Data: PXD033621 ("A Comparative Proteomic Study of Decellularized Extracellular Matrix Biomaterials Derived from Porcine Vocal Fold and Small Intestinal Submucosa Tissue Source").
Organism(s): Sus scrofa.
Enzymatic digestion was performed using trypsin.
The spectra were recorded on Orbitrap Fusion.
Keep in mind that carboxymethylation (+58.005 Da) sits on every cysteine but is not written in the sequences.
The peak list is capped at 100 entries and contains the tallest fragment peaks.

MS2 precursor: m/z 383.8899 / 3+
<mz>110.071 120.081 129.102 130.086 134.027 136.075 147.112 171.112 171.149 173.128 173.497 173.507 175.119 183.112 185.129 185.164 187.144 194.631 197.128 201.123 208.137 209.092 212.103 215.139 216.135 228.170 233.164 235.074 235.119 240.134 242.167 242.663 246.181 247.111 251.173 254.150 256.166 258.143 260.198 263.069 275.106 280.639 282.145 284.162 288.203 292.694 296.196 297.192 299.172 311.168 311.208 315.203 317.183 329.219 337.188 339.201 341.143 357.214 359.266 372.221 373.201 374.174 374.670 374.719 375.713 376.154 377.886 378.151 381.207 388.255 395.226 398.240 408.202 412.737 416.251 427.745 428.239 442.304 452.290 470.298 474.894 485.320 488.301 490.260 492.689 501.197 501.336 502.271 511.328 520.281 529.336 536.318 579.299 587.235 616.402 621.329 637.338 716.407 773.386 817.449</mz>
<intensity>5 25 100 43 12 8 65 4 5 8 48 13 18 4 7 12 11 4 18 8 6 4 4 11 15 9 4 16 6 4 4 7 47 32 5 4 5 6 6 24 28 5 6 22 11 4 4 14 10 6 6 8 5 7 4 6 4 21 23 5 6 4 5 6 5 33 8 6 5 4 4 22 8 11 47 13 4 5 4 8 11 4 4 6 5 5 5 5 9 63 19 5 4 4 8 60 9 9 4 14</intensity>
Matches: {"SKVTLTCLVK": "very high"}
Modified residues: only the fixed ones; Elemental formula: C50H92N12O16S; Calculated mass: 1148.6475 Da; Backbone bonds with an ion: 8 of 9; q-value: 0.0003; Neutral mass: 1148.648 Da; Order not shown by the fragments: S1-K2
Matched peaks:
129.102 → y1-H2O
130.086 → y1-NH3
147.112 → y1
216.135 → b2
228.170 → y2-H2O
246.181 → y2
256.166 → b5-H2O(2+)
297.192 → b3-H2O
311.168 → y5(2+)
311.208 → int. KVT-H2O
315.203 → b3
329.219 → int. KVT
359.266 → y3
374.174 → int. CLV
376.154 → int. LTC
377.886 → precursor-H2O(3+)
388.255 → a4
398.240 → b4-H2O
416.251 → b4
442.304 → int. KVTL
502.271 → y4-H2O
511.328 → b5-H2O
520.281 → y4
529.336 → b5
621.329 → y5
716.407 → y6-H2O
773.386 → b7-H2O
817.449 → y7-H2O